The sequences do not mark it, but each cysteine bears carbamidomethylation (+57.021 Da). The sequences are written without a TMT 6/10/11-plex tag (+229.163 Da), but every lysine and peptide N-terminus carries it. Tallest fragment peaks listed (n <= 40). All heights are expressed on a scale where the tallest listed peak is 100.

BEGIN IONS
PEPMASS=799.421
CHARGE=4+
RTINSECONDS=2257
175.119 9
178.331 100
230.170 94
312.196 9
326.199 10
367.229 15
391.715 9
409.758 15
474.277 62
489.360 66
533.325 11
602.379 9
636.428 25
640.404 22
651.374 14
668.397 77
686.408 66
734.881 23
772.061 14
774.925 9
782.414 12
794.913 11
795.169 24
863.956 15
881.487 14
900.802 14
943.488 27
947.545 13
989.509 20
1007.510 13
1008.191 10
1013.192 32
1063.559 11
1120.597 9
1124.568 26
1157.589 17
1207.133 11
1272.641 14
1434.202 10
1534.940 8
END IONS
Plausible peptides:
  HQGVMVGMGQKDSYVGDEAQSKR (0.90)
Formula: C127[13C]12H227N36[15N]3O42S2
Theoretical neutral mass: 3193.6581 Da
Bond coverage: 10 of 22
Fragment ions:
y1: 175.12
cleaved tag: 230.17
b4²⁺: 326.20
b1: 367.23
b5²⁺: 391.72
y5²⁺: 409.76
y6²⁺: 474.28
y3-NH3: 602.38
b4: 651.37
y11²⁺: 734.88
y17³⁺: 772.06
b5: 782.41
prec-H2O⁴⁺: 794.91
prec-NH3⁴⁺: 795.17
b12²⁺: 863.96
b6: 881.49
y21³⁺: 900.80
y22³⁺: 943.49
y6: 947.55
b22³⁺: 1007.51
y15²⁺: 1063.56
b17²⁺: 1124.57
y17²⁺: 1157.59
y18²⁺: 1207.13
y19²⁺: 1272.64

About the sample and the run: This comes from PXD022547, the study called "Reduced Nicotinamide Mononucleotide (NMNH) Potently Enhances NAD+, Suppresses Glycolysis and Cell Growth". The sample is from Homo sapiens. Conditions of this sample: material: cultured cells. Protease for the digest: trypsin. Acquisition details: instrument Orbitrap Fusion Lumos, fragmentation HCD.